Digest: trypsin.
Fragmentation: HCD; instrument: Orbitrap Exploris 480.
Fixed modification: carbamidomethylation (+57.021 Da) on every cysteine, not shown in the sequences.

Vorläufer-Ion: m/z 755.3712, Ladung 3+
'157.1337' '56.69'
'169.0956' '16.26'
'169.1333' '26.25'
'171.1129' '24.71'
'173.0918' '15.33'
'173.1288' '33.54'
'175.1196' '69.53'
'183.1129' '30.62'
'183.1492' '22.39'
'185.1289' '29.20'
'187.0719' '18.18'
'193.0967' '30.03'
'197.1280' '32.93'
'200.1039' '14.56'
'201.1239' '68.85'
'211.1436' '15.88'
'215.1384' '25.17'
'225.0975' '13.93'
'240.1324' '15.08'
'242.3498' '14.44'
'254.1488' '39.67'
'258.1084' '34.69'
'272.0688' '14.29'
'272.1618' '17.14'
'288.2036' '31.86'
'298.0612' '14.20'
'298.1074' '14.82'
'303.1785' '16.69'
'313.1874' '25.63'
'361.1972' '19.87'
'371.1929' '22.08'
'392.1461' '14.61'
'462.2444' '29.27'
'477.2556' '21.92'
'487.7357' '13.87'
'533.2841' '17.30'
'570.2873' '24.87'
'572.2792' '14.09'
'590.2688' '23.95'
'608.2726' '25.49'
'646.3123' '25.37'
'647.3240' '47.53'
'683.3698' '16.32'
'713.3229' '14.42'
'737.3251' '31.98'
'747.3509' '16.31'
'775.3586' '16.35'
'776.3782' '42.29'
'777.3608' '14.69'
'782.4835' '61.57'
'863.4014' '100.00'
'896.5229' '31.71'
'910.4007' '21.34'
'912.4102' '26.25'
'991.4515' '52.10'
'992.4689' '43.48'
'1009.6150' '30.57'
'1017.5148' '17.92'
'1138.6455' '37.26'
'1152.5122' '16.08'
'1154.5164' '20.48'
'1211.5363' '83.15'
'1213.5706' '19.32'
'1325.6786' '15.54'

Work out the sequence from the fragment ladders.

Charge 3+ and m/z 755.3712 put the neutral mass of the precursor at 2263.092 Da.

In the y series, reading runs from the C-terminus and begins at water plus a proton (19.018):
y1 175.1196: +156.1018 = R
y2 361.1972: +186.0776 = W
y3 462.2444: +101.0472 = T
y4 533.2841: +71.0397 = A
y5 647.3240: +114.0399 = N
y6 776.3782: +129.0542 = E
y7 863.4014: +87.0232 = S
y8 991.4515: +128.0501 = Q
y9 1154.5164: +163.0649 = Y
y10 1211.5363: +57.0199 = G
The whole peptide (MH+) lies 1052.56 above the last y ion, matching a gap, not read here

b ions, from the N-terminus, starting at a proton (1.007):
b2 185.1289: +184.1216 = a gap consistent with A + L/I
b3 313.1874: +128.0585 = Q
b? 570.2873: +257.0999 = a gap consistent with A + W, or C(+57.02) + P, or E + Q
b? 683.3698: +113.0825 = L/I

b 683.3698 plus y 1211.5363 differs from the neutral mass plus two protons by 370.20 = a gap, not read here

So far the sequence reads [gap 184.1216]Q[gap 257.0999]L[gap 370.20]GYQSENATWR, with masses in place of the unread parts. Any L could be I.

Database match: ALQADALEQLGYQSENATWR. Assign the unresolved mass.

184.1216: AL, 184.121 by calculation
257.0999: ADA, 257.101 by calculation
370.20: EQL, 370.185 by calculation
Total: 2263.087 Da calculated, 2263.092 Da from the precursor.

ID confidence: 0.99
Annotated peaks:
157.1337 → a2
175.1196 → y1
185.1289 → b2
258.1084 → ADA internal
313.1874 → b3
361.1972 → y2
371.1929 → LEQ internal
462.2444 → y3
533.2841 → y4
570.2873 → b6
647.3240 → y5
683.3698 → b7
776.3782 → y6
863.4014 → y7
991.4515 → y8
1154.5164 → y9
1211.5363 → y10
Further peaks fit a co-eluting peptide: VTAVELNPAVIVAGR (2+, m/z 754.94): b2 201.1239, b3 272.1618, y3 303.1785, y8 782.4835, y9 896.5229, y10 1009.6150